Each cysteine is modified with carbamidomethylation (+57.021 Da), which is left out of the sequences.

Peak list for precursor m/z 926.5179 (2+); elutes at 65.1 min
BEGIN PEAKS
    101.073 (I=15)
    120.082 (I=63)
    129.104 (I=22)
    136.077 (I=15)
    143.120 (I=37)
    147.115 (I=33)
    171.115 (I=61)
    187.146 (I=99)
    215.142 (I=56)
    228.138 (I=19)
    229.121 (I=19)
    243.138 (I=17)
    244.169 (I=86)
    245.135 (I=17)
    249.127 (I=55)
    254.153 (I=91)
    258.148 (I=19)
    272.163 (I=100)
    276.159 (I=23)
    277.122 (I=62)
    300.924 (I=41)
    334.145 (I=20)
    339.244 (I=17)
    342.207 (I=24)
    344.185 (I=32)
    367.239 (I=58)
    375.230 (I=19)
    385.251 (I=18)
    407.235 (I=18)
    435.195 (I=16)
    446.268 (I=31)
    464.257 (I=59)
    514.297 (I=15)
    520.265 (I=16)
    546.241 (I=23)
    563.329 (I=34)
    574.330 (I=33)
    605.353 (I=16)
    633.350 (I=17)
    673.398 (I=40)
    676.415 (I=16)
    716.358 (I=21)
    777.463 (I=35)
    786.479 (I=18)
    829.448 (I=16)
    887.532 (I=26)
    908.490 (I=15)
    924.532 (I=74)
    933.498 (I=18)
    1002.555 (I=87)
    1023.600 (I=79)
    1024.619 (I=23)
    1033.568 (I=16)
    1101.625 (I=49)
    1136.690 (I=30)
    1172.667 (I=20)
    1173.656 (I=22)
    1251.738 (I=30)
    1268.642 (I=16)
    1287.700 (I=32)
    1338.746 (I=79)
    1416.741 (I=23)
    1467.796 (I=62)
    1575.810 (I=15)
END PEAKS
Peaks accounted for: immonium F = 120.082; y1-H2O = 129.104; immonium Y = 136.077; a2 = 143.120; y1 = 147.115; b2 = 171.115; int(TI-CO) = 187.146; int(TI) = 215.142; int(DI) = 229.121; int(IE) = 243.138; y2 = 244.169; int(FT) = 249.127; b3-H2O = 254.153; b3 = 272.163; int(TIE) = 344.185; b4-H2O = 367.239; b4 = 385.251; y3 = 407.235; y4 = 464.257; b5 = 514.297; y5 = 563.329; y6 = 676.415; b7 = 716.358; y7 = 777.463; b8 = 829.448; y8 = 924.532; y9 = 1023.600; y10 = 1136.690; y12 = 1338.746; y13 = 1467.796
Best match: AVTIESDIVFTIVGYPK, high
Elemental formula: C87H138N18O26
Calculated monoisotopic mass: 1851.0030 Da
Precursor error: +9.9 ppm
Cleavages seen: 14 of 16
Source protein: NAD(P)-dependent oxidoreductase (RAK27_07420, A0AAW9K541)
Residues: 55-71
Species: Carnobacterium maltaromaticum
Residues the ladder does not order: A1-V2, S6-D7

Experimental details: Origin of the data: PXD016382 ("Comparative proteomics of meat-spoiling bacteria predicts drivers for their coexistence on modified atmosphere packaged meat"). The sample: material: bacterial cells; medium: meat simulation medium; time: exponential growth phase. The proteins underwent trypsin digestion. Instrument used: Q Exactive HF-X. Fragmentation used: HCD.